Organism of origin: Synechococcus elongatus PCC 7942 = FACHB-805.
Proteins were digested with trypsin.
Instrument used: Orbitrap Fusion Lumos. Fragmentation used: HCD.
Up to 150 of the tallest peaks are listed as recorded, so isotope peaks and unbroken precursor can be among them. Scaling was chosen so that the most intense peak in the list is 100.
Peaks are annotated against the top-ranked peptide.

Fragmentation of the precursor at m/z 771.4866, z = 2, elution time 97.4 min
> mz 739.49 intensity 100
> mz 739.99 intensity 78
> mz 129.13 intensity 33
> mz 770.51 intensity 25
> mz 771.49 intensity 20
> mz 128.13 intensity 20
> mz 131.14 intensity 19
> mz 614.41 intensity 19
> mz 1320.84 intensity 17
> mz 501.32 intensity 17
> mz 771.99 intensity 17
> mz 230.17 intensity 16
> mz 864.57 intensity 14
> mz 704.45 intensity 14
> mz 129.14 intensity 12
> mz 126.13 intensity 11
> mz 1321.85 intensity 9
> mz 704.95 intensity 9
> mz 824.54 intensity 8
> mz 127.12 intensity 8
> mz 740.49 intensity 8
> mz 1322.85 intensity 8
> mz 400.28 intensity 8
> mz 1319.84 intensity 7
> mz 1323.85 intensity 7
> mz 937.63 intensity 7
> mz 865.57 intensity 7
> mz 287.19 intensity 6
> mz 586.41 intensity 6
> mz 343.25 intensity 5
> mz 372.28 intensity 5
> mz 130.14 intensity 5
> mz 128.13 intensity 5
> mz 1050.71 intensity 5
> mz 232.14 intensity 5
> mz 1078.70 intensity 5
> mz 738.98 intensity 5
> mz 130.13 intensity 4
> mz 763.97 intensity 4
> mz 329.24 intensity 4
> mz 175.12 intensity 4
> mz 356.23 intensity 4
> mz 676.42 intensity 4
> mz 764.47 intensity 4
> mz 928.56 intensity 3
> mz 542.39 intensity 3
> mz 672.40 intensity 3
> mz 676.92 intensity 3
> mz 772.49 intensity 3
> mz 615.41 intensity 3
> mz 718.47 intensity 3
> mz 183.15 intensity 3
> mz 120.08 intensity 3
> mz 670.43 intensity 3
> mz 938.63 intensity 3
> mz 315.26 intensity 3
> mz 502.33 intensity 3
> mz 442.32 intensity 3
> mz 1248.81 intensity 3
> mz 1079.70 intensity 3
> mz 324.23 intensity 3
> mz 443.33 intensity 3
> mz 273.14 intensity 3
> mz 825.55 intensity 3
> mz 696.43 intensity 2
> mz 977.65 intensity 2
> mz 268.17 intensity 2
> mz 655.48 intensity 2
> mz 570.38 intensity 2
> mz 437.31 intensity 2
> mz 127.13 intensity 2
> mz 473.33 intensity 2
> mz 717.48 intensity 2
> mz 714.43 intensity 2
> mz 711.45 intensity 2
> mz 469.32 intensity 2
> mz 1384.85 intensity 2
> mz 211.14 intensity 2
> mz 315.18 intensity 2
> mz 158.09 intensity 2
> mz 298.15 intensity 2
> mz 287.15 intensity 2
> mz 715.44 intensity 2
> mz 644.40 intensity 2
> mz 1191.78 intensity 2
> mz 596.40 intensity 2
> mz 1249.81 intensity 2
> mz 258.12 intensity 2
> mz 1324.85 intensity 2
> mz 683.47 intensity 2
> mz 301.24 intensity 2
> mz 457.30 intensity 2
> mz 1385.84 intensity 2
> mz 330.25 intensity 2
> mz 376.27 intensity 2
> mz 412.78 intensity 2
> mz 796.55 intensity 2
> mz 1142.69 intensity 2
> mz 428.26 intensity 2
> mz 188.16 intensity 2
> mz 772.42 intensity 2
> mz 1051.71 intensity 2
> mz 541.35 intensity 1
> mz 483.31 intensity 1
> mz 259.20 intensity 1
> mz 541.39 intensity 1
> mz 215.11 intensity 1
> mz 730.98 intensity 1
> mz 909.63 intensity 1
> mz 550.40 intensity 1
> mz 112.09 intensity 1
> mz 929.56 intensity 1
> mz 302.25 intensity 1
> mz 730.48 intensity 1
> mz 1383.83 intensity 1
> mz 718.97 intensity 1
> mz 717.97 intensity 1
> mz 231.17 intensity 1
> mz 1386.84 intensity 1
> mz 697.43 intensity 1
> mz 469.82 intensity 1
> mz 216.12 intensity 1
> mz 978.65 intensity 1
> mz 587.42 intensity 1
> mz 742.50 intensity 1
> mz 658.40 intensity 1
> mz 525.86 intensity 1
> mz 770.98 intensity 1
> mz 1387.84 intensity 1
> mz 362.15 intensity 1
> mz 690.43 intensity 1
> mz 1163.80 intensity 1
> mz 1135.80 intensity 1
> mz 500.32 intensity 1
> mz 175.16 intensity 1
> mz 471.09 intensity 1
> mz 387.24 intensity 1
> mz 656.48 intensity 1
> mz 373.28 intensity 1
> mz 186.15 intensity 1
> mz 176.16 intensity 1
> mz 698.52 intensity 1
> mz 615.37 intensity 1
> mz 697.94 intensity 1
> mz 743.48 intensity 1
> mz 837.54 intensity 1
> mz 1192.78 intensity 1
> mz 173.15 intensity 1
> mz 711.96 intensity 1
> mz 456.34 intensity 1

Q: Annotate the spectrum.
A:
y_1 175.12
y_2 232.14
y_8 928.56
y_10 1142.69
b_1 287.19
b_2 400.28
b_3 501.32
b_4 614.41
b_5 711.45
b_6 824.54
b_7 937.63
b_8 1050.71
b_9 1163.80
y_1-NH3 158.09
y_2-NH3 215.11
y_3-CH4SO 315.18
y_3-NH3 362.15
y_4-CH4SO 428.26
y_5-CH4SO 541.35
y_8-CH4SO 864.57
y_9-CH4SO 977.65
y_10-CH4SO 1078.70
y_11-CH4SO 1191.78
b_3-H2O 483.31
b_4-H2O 596.40
a_1 259.20
a_2 372.28
a_3 473.33
a_4 586.41
a_5 683.47
a_6 796.55
a_7 909.63
a_9 1135.80
prec-CH4SO^2 739.49
prec^2 771.49
internal IPI 324.23
internal IPIL 437.31
internal PILLL 550.40
internal PILLLM(+15.99) 697.43
imm. R-NH3 112.09
cleaved tag 230.17
reporter ion 126.13
reporter ion 127.12
reporter ion 127.13
reporter ion 128.13
reporter ion 128.13
reporter ion 129.13
reporter ion 129.14
reporter ion 130.13
reporter ion 130.14
reporter ion 131.14
cleaved tag M+1 231.17
a_2 M+1 373.28
b_3 M+1 502.33
a_4 M+1 587.42
b_4 M+1 615.41
prec-CH4SO^2 M+1 739.99
prec-CH4SO^2 M+2 740.49
prec^2 M+1 771.99
prec^2 M+2 772.49
b_6 M+1 825.55
y_8-CH4SO M+1 865.57
y_8 M+1 929.56
b_7 M+1 938.63
y_9-CH4SO M+1 978.65
b_8 M+1 1051.71
y_10-CH4SO M+1 1079.70
y_11-CH4SO M+1 1192.78

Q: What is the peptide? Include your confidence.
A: (+229.16)-GLTIPILLLM(+15.99)GR - very high, 99%

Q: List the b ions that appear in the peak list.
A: b1, b2, b3, b4, b5, b6, b7, b8 and b9.

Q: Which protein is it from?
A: Response regulator NblR (nblR, O68523), residues 76 to 87.